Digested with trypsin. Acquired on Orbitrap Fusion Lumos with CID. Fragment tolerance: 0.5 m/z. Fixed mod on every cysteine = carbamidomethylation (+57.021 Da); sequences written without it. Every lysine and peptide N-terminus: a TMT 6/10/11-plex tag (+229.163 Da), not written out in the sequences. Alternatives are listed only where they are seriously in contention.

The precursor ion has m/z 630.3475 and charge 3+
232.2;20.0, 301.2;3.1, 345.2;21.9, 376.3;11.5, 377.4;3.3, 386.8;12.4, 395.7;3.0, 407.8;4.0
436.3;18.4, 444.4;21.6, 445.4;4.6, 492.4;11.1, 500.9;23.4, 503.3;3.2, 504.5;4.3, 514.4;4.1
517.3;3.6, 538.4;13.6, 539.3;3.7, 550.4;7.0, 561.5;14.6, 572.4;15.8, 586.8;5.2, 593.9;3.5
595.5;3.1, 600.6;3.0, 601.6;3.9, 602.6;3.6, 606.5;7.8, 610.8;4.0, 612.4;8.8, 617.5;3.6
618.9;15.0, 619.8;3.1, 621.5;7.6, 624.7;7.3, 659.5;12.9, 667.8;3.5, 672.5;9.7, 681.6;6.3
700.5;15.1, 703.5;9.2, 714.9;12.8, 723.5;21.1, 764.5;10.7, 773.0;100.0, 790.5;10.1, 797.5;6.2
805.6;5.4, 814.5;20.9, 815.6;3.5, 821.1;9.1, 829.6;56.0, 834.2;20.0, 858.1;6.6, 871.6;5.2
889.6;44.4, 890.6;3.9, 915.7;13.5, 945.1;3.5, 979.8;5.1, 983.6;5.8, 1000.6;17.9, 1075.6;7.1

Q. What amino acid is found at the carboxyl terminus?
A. That is arginine (R).

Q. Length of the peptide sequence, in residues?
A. The peptide has 14 residues.

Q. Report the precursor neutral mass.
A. First m/z − 1.00728, then × 3: 1888.021 Da.

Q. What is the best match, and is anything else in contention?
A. CLSLSVWNQQVLGR (0.99)

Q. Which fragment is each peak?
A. 232.2 is y2+, 345.2 is y3+, 407.8 is y7++, 444.4 is y4+, 445.4 is y4+ isotope, 500.9 is y8++, 503.3 is b2+, 538.4 is b7++, 550.4 is y9++, 572.4 is y5+, 593.9 is y10++, 595.5 is b8++, 659.5 is b9++, 700.5 is y6+, 703.5 is b4+, 723.5 is b10++, 773.0 is b11++, 790.5 is b5+, 797.5 is y7-NH3+, 814.5 is y7+, 815.6 is y7+ isotope, 829.6 is b12++, 858.1 is b13++, 871.6 is b6-H2O+, 889.6 is b6+, 890.6 is b6+ isotope, 1000.6 is y8+, 1075.6 is b7+

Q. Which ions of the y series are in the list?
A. y2, y3, y4, y5, y6, y7, y8, y9 and y10.